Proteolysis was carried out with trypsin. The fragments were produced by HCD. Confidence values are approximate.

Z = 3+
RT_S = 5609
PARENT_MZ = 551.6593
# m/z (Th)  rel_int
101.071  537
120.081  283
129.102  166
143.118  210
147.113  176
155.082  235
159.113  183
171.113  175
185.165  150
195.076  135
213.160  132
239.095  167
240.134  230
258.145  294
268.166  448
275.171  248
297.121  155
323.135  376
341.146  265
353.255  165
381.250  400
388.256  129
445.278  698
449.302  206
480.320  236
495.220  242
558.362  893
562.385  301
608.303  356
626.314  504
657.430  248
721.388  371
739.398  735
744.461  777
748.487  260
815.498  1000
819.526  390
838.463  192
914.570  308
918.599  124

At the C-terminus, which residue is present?
Lysine, written K.

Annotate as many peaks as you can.
147.113 y1, 275.171 y2, 388.256 y3, 445.278 y4, 558.362 y5, 657.430 y6, 744.461 y7, 815.498 y8, 914.570 y9, 626.314 b6, 739.398 b7, 838.463 b8, 129.102 y1-H2O, 258.145 y2-NH3, 341.146 b3-H2O, 495.220 b5-H2O, 608.303 b6-H2O, 721.388 b7-H2O, 143.118 internal GL-CO, 155.082 internal PG, 171.113 internal GL, 185.165 internal LV-CO, 213.160 internal LV, 268.166 internal PGL, 381.250 internal PGLL, 480.320 internal PGLLV, 101.071 immonium Q

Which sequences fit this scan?
ETQPGLLVASVLGLQK 99%

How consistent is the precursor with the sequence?
The expected m/z is 551.6576, making the error +3.1 ppm.

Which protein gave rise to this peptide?
BLOC-2 complex member HPS3 (HPS3, Q969F9), residues 735 to 750.

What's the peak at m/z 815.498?
m/z 815.498 is due to y8, that is, the last 8 residues (ASVLGLQK), charge 1+.